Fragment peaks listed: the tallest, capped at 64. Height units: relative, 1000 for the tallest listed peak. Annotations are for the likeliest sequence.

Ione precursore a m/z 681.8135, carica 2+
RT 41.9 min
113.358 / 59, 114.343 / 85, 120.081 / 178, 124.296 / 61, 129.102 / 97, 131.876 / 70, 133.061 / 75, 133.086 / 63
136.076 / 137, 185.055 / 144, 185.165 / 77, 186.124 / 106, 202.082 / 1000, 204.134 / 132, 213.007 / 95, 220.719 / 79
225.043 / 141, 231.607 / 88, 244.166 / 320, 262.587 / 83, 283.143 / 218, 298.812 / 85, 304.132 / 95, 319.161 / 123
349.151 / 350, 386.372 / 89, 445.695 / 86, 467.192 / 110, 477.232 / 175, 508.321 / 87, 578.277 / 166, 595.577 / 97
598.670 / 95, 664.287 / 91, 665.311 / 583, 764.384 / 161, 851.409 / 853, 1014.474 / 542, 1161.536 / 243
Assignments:
ion	m/z
y2	204.134
y3	319.161
y5	477.232
y6	578.277
y7	665.311
y8	764.384
y9	851.409
y10	1014.474
y11	1161.536
b2	202.082
b3	349.151
y1-H2O	129.102
y2-H2O	186.124
b2-NH3	185.055
imm(F)	120.081
imm(Y)	136.076
Peptide candidates:
- SNFYSVSTSADGK | 0.99
Modifications: none | Chemical formula: C58H87N15O23 | Calculated mass: 1361.6099 Da | Mass error: +1.9 ppm | Backbone bonds with an ion: 9 of 12 | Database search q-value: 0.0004 | Protein: Beta-N-acetylhexosaminidase (strH, P49610) | Residues whose order the peaks leave open: S1-N2, S9-A10, G12-K13

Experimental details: The sample originates from Streptococcus pneumoniae. Peptides were generated by digestion with trypsin.